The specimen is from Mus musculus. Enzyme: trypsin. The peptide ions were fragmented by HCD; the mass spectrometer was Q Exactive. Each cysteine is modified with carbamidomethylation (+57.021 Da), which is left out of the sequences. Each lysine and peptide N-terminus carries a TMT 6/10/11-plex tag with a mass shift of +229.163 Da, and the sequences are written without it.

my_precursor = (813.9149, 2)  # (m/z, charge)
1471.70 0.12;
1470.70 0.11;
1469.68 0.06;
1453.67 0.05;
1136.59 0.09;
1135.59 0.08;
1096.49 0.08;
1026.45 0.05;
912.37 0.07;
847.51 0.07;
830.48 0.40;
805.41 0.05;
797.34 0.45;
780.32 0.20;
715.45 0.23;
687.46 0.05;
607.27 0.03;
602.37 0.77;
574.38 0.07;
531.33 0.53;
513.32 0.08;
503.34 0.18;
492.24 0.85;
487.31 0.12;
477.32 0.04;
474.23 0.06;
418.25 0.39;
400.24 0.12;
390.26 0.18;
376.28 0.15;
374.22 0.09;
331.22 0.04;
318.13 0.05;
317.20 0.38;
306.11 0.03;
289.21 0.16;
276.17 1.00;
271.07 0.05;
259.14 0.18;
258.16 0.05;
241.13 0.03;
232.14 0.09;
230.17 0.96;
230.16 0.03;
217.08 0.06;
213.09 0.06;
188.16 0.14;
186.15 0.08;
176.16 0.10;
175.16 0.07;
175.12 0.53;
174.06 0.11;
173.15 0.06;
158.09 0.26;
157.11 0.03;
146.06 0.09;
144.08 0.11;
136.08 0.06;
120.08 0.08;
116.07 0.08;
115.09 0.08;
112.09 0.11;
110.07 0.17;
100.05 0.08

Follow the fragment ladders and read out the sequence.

Precursor m/z 813.9149 at 2+ works out to 1625.815 Da neutral mass.

Here is the y series, read from the C-terminus and starting from water plus a proton (19.018):
y1 175.12: +156.10 = R
y2 276.17: +101.05 = T
y4 492.24: +216.07 = a gap that could be D + T, or E + S
y5 607.27: +115.03 = D
y6 797.34: +190.07 = W(+3.99)
y7 912.37: +115.03 = D
y9 1096.49: +184.12 = a gap that could be A + L/I
Between the last y ion and the whole peptide (MH+): 530.33 = an unread stretch

In the b series, reading runs from the N-terminus and begins at a proton (1.007):
b1 317.20: +316.19 = S with the terminal +229.16
b2 418.25: +101.05 = T
b3 531.33: +113.08 = L/I
b4 602.37: +71.04 = A
b5 715.45: +113.08 = L/I
b6 830.48: +115.03 = D
b? 1135.59: +305.11 = an unread stretch

The steps fix STLALDW[+3.9949]D[216.07]TR, where a mass stands for residues that they leave open. Read L as L or I.

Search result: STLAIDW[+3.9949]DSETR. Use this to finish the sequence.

216.07 = SE (calculated 216.075)
Total: 1625.810 Da calculated, 1625.815 Da from the precursor.

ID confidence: probable, 90%
Peak labels: y2 (276.17), cleaved tag (230.17), y4 (492.24), b4 (602.37), b3 (531.33), y1 (175.12), y6 (797.34), b6 (830.48), b2 (418.25), b1 (317.20), y1-NH3 (158.09), b5 (715.45), y6-NH3 (780.32), y2-NH3 (259.14), a2 (390.26), a3 (503.34), a1 (289.21), b2-H2O (400.24), imm. R-NH3 (112.09), b8 iso1 (1136.59), y9 (1096.49), b8 (1135.59), b3-H2O (513.32), a4 (574.38), y7 (912.37), y4-H2O (474.23), internal SE (217.08), internal SET (318.13), y2-H2O (258.16), a5 (687.46), y5 (607.27), internal DW[+3.9949] (306.11), y1-H2O (157.11)